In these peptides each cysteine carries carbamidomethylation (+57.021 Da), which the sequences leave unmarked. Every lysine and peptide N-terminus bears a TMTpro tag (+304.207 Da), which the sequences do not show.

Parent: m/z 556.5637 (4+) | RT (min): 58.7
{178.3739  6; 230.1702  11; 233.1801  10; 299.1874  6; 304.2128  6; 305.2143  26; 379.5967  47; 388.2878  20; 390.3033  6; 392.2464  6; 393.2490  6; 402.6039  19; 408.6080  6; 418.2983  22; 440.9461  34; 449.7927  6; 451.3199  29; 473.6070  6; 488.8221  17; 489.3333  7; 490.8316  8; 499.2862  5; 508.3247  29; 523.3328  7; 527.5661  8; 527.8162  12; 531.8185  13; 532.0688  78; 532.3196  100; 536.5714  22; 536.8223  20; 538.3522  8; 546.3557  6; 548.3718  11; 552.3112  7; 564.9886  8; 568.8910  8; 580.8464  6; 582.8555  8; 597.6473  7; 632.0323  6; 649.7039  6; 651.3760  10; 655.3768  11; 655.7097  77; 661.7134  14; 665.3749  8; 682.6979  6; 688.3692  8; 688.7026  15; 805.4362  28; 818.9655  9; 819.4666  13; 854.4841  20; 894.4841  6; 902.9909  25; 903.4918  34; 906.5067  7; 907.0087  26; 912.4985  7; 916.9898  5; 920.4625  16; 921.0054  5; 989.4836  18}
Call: LAGSGDDS(ph)PKRK
Reliability: 99%
Other candidates: none
Chemical formula: C74[13C]21H163N20[15N]6O31P | Theoretical neutral mass: 2222.2242 Da | Intensity explained: 43% | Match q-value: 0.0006 | Protein: Phostensin (Ppp1r18, Q8BQ30) | Protein's organism: Mus musculus | Precursor neutral mass: 2222.226 Da | Order taken from the database: S4-D6, P9-K10
Peak annotations:
y2++	304.2128
intact tag	305.2143
y4+++	379.5967
a1	390.3033
b1	418.2983
y1	451.3199
y6+++	473.6070
b2	489.3333
precursor-H3PO4++++	532.0688
precursor-H3PO4++++ isotope	532.3196
b3	546.3557
precursor-NH3++++	552.3112
y4++	568.8910
b6	805.4362
y10-H3PO4++	818.9655
y10-H3PO4++ isotope	819.4666
y11-H3PO4++	854.4841
b7	920.4625
b8-H3PO4	989.4836

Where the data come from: The sample derives from Mus musculus. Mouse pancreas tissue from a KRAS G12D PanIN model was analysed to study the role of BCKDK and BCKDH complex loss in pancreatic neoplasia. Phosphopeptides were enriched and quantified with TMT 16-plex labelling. Pancreas ground under liquid nitrogen, lysed with SDC, S-trap tryptic digestion, TMTpro 16-plex labelling, Fe-NTA phosphopeptide enrichment, nanoLC Orbitrap Fusion Lumos with FAIMS, DDA hrMS2. The sample: material: pancreas tissue; extract: phosphopeptide enrichment (Fe-NTA). Protease used: trypsin. Measured on Orbitrap Fusion Lumos (HCD).